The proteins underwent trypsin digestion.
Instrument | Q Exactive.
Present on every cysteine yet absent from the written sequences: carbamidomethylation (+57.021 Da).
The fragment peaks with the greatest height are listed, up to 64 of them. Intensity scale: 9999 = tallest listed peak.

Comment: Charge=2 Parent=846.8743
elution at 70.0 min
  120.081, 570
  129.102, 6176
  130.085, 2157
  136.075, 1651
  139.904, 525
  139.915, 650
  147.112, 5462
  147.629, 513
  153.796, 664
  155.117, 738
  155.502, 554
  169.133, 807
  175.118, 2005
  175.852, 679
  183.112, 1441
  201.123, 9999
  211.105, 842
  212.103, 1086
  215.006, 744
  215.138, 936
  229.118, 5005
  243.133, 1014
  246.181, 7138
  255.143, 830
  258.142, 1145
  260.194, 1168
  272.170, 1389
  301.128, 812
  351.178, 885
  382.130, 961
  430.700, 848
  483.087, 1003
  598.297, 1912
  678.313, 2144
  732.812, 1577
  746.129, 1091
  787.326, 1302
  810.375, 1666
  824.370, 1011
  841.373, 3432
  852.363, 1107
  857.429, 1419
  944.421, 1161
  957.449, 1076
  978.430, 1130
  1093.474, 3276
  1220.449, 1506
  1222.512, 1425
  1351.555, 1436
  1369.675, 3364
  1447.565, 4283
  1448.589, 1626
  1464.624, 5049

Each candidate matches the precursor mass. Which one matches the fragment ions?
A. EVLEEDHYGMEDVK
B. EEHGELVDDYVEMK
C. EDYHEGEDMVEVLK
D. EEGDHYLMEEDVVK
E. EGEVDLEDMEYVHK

EVLEEDHYGMEDVK, choice A. Looking at matched b and y ions, we get 13 for A, 1 for B, 2 for C, 3 for D and 1 for E.

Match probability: 99%
Annotated peaks:
201.123 a2
246.181 y2
129.102 y1-H2O
147.112 y1
1464.624 y12
229.118 b2
1447.565 b12
841.373 y7
1093.474 y9
130.085 y1-NH3
678.313 y6
136.075 imm Y
732.812 y12++
1351.555 y11
1222.512 y10
978.430 y8
852.363 b7
243.133 internal LE
215.138 internal LE-CO
211.105 b2-H2O
301.128 internal HY